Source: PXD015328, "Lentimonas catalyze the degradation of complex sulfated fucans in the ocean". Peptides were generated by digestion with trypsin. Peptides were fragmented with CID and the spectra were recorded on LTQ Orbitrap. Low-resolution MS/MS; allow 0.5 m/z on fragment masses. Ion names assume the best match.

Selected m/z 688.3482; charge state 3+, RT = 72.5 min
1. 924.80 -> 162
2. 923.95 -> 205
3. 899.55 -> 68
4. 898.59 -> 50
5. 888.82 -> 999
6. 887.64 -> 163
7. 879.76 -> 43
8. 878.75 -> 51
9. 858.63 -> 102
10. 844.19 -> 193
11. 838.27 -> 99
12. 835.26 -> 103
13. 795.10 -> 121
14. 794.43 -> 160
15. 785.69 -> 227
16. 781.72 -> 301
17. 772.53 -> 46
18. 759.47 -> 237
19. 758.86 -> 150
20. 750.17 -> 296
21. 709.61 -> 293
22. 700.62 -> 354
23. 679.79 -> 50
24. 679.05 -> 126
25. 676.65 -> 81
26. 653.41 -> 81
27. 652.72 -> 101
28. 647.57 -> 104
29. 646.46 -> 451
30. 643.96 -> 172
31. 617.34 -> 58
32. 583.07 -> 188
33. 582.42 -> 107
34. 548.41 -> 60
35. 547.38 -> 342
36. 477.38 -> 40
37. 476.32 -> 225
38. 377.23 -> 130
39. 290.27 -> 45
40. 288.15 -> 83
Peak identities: {"y2": 290.27, "y3": 377.23, "y4": 476.32, "y5": 547.38, "y6": 646.46, "y7": 759.47, "y17^2": 781.72, "y18^2": 838.27, "y19^2": 888.82, "b2": 288.15, "b13^2": 617.34, "b14^2": 652.72, "b15^2": 709.61, "b16^2": 758.86, "b17^2": 794.43, "b18^2": 844.19, "b19^2": 887.64, "y17-H2O^2": 772.53, "b14-H2O^2": 643.96, "b15-H2O^2": 700.62, "b16-H2O^2": 750.17, "b17-H2O^2": 785.69, "b19-H2O^2": 878.75, "y4 13C": 477.38, "y5 13C": 548.41, "y6 13C": 647.57}
Top hit: TWTIPHGGGGPGDAIVAVSDR - 99%
Formula: C90H139N27O29; Calculated mass: 2062.0232 Da; Bonds covered: 10 of 20; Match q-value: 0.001; Precursor neutral mass: 2062.023 Da; Residues the ladder does not order: T1-W2, P5-D13, D20-R21